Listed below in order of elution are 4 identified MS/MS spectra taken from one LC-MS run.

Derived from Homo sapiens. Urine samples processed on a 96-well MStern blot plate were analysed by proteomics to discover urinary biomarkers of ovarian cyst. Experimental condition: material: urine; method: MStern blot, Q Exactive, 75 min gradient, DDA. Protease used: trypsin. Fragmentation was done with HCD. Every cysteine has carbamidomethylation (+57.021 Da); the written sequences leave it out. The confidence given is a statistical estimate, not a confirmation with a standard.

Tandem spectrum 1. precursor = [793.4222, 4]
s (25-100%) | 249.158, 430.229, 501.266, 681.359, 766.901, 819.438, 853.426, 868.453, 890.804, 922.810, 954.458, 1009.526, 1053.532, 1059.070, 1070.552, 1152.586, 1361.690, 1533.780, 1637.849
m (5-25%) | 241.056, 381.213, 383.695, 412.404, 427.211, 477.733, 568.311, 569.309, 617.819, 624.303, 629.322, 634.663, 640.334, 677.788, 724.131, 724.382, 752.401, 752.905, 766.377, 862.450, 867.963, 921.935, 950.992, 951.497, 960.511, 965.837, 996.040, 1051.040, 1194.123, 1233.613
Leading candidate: YLKYSKNILDRQDPPSVVVTSHQAPGEK selected as M+1
Confidence: fairly high, 90%
Bond coverage: 15 of 27 | Order not fixed by the main ion series: K3-Y4, S5-K6, N7-D13, P15-S16, P25-K28
Assigned peaks: 249.16: a2, 381.21: internal PPSV, 383.70: y7++, 427.21: y8++, 430.23: y4, 477.73: y9++, 501.27: y5, 568.31: b4, 617.82: y12-NH3++, 629.32: y6, 640.33: b16+++, 724.13: y26++++, 724.38: y26++++ isotope, 752.40: y27++++, 752.91: b12-H2O++, 766.38: y7, 766.90: y15++, 819.44: b13++, 853.43: y8, 867.96: b14++, 950.99: b16-H2O++, 951.50: b16-NH3++, 954.46: y9, 1009.53: b17++, 1053.53: y10, 1059.07: b18++, 1152.59: y11, 1194.12: y22++, 1637.85: b13

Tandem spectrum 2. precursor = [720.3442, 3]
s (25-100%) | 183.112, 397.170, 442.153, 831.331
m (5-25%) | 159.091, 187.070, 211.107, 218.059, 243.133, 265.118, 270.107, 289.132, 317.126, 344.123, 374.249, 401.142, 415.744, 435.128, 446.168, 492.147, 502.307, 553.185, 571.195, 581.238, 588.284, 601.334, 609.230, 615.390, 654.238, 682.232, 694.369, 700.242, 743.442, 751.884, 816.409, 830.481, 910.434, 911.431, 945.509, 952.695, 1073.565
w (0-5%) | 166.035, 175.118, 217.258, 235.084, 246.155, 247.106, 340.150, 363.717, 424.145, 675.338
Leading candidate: [-17.0265]-QVEGMEDWKQDSQLQKAR
Confidence: high, 99%
Bond coverage: 16 of 17 | Order not fixed by the main ion series: Q1-V2
Assigned peaks: 159.09: immonium W, 175.12: y1, 183.11: a2, 187.07: internal EG, 211.11: b2, 246.16: y2, 340.15: b3, 363.72: y6-NH3++, 374.25: y3, 397.17: b4, 415.74: y7++, 502.31: y4, 601.33: y10++, 615.39: y5, 694.37: y11++, 743.44: y6, 751.88: y12++, 816.41: y13++, 830.48: y7, 910.43: y15++, 945.51: y8, 1073.57: y9

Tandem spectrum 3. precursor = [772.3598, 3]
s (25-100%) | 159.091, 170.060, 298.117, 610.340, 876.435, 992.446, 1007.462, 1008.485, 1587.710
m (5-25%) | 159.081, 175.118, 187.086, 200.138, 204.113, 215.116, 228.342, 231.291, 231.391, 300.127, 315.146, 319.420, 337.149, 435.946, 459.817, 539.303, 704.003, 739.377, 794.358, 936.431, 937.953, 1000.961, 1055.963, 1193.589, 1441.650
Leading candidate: WQQGNIFSCSVMHEALHNR selected as M+1
Confidence: fairly high, 90%
Bond coverage: 9 of 18 | Order not fixed by the main ion series: W1-Q2, G4-I6, F7-C9, S10-M12, L16-N18
Assigned peaks: 159.09: immonium W, 175.12: y1, 298.12: b2-NH3, 300.13: internal QGN, 315.15: b2, 539.30: y4, 610.34: y5, 739.38: y6, 794.36: y13++, 876.44: y7, 936.43: y16++, 1193.59: y10, 1587.71: y13

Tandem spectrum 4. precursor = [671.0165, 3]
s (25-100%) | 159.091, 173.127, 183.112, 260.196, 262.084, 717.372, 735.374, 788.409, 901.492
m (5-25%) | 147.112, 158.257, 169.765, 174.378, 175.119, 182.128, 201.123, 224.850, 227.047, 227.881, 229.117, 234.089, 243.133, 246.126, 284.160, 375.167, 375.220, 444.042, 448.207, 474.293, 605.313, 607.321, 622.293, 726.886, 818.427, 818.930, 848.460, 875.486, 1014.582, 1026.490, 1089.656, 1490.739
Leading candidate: TCLALDGHQLLAGGEVDLK selected as M+1
Confidence: fairly high, 90%
Bond coverage: 10 of 18 | Order not fixed by the main ion series: T1-C2, A4-Q9, G13-E15
Assigned peaks: 147.11: y1, 201.12: internal LD-CO, 229.12: internal LD, 234.09: a2, 260.20: y2, 262.08: b2, 375.17: b3, 375.22: y3, 474.29: y4, 717.37: y7, 788.41: y8, 818.43: y16++, 818.93: y16++ isotope, 901.49: y9, 1014.58: y10